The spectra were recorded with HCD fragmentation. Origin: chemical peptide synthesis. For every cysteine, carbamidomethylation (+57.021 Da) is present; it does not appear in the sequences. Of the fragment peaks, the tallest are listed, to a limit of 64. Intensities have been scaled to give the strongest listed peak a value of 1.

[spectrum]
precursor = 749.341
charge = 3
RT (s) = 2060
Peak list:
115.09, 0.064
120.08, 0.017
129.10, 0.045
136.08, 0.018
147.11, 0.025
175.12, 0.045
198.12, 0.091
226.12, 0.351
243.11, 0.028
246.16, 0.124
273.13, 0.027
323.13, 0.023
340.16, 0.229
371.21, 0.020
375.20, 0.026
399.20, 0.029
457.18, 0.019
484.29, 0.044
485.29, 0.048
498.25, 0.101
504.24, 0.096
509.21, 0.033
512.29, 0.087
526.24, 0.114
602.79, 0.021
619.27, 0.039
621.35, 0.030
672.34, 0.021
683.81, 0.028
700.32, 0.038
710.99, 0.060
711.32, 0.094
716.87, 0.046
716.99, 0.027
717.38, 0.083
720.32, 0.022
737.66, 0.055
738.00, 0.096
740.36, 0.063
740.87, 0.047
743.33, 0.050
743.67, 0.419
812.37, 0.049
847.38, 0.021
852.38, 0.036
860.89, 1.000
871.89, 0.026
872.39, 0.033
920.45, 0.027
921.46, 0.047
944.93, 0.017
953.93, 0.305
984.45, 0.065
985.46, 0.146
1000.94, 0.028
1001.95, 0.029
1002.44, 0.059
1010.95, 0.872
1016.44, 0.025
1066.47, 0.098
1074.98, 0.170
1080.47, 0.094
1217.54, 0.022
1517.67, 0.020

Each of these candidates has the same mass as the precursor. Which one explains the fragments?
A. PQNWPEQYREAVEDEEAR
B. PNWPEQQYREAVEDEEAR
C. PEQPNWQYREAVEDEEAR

A (PQNWPEQYREAVEDEEAR).

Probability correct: 99%
Peak annotations: [(175.12, "y1+"), (246.16, "y2+"), (375.20, "y3+"), (504.24, "y4+"), (619.27, "y5+"), (847.38, "y7+"), (683.81, "y11++"), (812.37, "y13++"), (860.89, "y14++"), (953.93, "y15++"), (1010.95, "y16++"), (1074.98, "y17++"), (716.99, "y17+++"), (226.12, "b2+"), (340.16, "b3+"), (526.24, "b4+"), (700.32, "b11++"), (871.89, "b14++"), (1000.94, "b16++"), (852.38, "y14-NH3++"), (944.93, "y15-H2O++"), (1001.95, "y16-H2O++"), (1002.44, "y16-NH3++"), (1066.47, "y17-NH3++"), (323.13, "b3-NH3+"), (509.21, "b4-NH3+"), (198.12, "a2+"), (498.25, "a4+"), (743.33, "p-H2O+++"), (743.67, "p-NH3+++"), (243.11, "QN internal"), (136.08, "imm. Y"), (872.39, "b14++ isotope")]